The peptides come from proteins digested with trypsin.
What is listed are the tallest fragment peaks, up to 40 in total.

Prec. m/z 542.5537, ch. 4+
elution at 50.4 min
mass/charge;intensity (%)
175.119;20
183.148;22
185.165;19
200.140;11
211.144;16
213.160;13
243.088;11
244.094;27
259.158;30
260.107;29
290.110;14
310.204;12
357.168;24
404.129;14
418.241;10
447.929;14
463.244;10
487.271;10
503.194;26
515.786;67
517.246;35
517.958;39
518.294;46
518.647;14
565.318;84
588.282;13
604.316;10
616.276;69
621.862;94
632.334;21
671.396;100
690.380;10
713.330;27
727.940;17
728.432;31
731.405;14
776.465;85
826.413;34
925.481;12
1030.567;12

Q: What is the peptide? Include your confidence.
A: VC(+57.02)ENIPIVLVGNKVDVKDR
Assignment confidence: near certain

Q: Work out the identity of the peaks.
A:
y12(2+)	671.396
y11(2+)	621.862
y14(2+)	776.465
y10(2+)	565.318
b5	616.276
y9(2+)	515.786
b7	826.413
y4(2+)	259.158
b2	260.107
b6	713.330
int EN	244.094
b4	503.194
int IP-CO	183.148
y5	632.334
y1	175.119
int IV-CO	185.165
y13(2+)	727.940
int IP	211.144
y6	731.405
y12(3+)	447.929
a5	588.282
int IV	213.160
b8	925.481
y9	1030.567
y8(2+)	487.271
y3	418.241

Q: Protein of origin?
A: GTP-binding nuclear protein (TGME49_248340, A0A125YV46), residues 125 to 143.